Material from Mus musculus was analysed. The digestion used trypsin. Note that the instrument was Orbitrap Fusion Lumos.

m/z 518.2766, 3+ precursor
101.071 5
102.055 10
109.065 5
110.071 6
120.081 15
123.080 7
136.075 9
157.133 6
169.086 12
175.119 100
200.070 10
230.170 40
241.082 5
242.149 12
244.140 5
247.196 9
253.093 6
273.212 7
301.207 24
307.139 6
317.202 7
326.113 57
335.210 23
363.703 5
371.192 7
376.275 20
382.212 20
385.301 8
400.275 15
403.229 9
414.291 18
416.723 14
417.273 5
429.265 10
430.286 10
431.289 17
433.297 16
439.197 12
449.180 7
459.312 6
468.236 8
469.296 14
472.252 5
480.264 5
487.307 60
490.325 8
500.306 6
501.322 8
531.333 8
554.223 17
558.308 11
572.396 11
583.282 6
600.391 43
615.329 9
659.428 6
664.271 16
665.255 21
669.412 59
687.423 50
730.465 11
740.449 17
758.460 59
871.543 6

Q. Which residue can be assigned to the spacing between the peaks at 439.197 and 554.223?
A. Taking the difference yields 115.026, in agreement with aspartate (D), residue mass 115.027.

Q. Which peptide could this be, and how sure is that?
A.
  (tmt)-GLSLSALQDLC(triox)R (highly likely, 90%)

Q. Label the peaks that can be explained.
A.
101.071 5 Q immonium
102.055 10 unknown
109.065 5 unknown
110.071 6 unknown
120.081 15 unknown
123.080 7 unknown
136.075 9 unknown
157.133 6 unknown
169.086 12 unknown
175.119 100 y(1)
200.070 10 unknown
230.170 40 intact tag
241.082 5 unknown
242.149 12 internal-LQ
244.140 5 unknown
247.196 9 unknown
253.093 6 unknown
273.212 7 unknown
301.207 24 unknown
307.139 6 unknown
317.202 7 unknown
326.113 57 y(2)
335.210 23 unknown
363.703 5 unknown
371.192 7 unknown
376.275 20 unknown
382.212 20 unknown
385.301 8 unknown
400.275 15 b(2)
403.229 9 unknown
414.291 18 unknown
416.723 14 unknown
417.273 5 unknown
429.265 10 unknown
430.286 10 unknown
431.289 17 unknown
433.297 16 unknown
439.197 12 y(3)
449.180 7 unknown
459.312 6 a(3)
468.236 8 unknown
469.296 14 b(3)-H2O
472.252 5 unknown
480.264 5 unknown
487.307 60 b(3)
490.325 8 unknown
500.306 6 unknown
501.322 8 unknown
531.333 8 unknown
554.223 17 y(4)
558.308 11 unknown
572.396 11 a(4)
583.282 6 unknown
600.391 43 b(4)
615.329 9 unknown
659.428 6 a(5)
664.271 16 y(5)-H2O
665.255 21 y(5)-NH3
669.412 59 b(5)-H2O
687.423 50 b(5)
730.465 11 a(6)
740.449 17 b(6)-H2O
758.460 59 b(6)
871.543 6 b(7)

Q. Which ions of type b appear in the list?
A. b2, b3, b4, b5, b6 and b7.

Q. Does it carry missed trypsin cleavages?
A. Missed cleavages: none.

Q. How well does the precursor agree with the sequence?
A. That is an error of -3.2 ppm, since the calculated m/z is 518.2783.